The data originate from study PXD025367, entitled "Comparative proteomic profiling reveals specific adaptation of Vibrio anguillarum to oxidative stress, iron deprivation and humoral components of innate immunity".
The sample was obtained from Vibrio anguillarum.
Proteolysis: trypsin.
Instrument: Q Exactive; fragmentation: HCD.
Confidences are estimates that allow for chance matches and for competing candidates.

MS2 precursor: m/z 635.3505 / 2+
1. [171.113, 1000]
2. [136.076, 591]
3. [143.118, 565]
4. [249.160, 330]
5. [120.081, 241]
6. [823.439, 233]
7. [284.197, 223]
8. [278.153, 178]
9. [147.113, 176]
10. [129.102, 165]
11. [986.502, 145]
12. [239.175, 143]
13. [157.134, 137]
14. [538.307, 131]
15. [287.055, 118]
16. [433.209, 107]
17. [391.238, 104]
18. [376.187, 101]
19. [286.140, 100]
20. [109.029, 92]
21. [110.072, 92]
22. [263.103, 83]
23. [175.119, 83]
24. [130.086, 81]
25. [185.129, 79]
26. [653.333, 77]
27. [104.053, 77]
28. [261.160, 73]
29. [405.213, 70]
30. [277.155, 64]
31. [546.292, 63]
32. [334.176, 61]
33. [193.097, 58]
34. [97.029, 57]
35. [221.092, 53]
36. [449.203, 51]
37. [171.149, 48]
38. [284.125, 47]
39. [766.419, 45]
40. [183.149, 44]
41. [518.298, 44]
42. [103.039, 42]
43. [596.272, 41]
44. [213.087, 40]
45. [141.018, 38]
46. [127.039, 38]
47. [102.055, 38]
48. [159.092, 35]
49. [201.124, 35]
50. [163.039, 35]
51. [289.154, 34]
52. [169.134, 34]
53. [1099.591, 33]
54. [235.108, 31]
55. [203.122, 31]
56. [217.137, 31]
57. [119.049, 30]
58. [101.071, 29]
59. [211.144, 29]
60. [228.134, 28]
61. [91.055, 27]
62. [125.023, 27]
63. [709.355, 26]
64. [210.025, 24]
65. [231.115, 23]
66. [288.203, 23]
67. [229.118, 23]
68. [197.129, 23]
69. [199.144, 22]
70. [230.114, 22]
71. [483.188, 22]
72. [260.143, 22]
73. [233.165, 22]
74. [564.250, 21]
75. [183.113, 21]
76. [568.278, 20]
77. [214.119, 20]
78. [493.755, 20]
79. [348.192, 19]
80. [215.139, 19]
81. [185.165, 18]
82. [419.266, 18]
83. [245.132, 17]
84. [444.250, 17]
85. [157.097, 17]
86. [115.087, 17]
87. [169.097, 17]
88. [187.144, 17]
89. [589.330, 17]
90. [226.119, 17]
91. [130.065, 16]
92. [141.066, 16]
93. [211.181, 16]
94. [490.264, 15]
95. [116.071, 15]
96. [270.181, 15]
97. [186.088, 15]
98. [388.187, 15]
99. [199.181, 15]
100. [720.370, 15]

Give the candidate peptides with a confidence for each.
VALYGIDFLMK [confident]

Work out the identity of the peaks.
104.05  immonium M
120.08  immonium F
129.10  y1-H2O
130.09  y1-NH3
136.08  immonium Y
143.12  a2
147.11  y1
157.13  internal AL-CO
171.11  b2
185.13  internal AL
193.10  internal YG-CO
201.12  internal ID-CO
217.14  internal LM-CO
221.09  internal YG
229.12  internal ID
233.17  internal FL-CO
235.11  internal DF-CO
245.13  internal LM
249.16  internal LY-CO
260.14  y2-H2O
261.16  internal FL
263.10  internal DF
277.16  internal LY
278.15  y2
284.20  b3
286.14  internal GID
334.18  internal LYG
348.19  internal ALY
376.19  internal IDF
391.24  y3
405.21  internal ALYG
433.21  internal GIDF
449.20  internal YGID
493.76  y8(2+)
538.31  y4
653.33  y5
766.42  y6
823.44  y7
986.50  y8
1099.59  y9